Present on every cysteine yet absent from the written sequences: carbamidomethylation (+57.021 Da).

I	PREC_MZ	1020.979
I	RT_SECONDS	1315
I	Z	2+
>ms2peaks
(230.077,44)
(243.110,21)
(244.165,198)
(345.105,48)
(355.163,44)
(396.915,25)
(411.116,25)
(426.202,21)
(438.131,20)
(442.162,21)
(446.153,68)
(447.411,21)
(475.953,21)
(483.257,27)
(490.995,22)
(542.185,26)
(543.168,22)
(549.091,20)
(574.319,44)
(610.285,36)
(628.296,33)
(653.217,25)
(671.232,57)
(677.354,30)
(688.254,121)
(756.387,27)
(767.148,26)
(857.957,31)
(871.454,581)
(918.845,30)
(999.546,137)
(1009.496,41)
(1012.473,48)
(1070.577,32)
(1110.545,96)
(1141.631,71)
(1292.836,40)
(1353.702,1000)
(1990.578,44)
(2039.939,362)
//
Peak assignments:
1353.702: y(13)
871.454: y(8)
244.165: y(2)
999.546: y(9)
688.254: b(6)
1141.631: y(11)
446.153: b(4)
671.232: b(6)-NH3
345.105: b(3)
1012.473: parent-NH3^2+
230.077: b(2)
574.319: y(5)
355.163: internal-PDAA
628.296: internal-PAEQTT
1070.577: y(10)
677.354: y(13)^2+
483.257: internal-PDAAK
756.387: y(7)-H2O
542.185: b(5)-H2O
543.168: b(5)-NH3
426.202: internal-PAEQ
243.110: internal-NQ
Candidate sequences:
- DNDTNQPDAAKPAEQTTPK - 99%
Formula: C83H133N25O35
Monoisotopic mass: 2039.9396 Da
Intensity explained: 75%
Backbone bonds with an ion: 10 of 18
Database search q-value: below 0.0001
Protein: Protein-export membrane protein SecG (secG, A0A0B7GQC7)
Precursor neutral mass: 2039.943 Da
Order not fixed by the main ion series: D1-N2, N5-Q6, P7-D8, P12-E14, Q15-T17, P18-K19

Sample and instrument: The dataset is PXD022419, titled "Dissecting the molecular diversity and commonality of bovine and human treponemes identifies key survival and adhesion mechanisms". Recorded for this sample: organism: Treponema phagedenis; material: cell pellet. Proteolysis: trypsin. Instrument for these spectra: Q Exactive.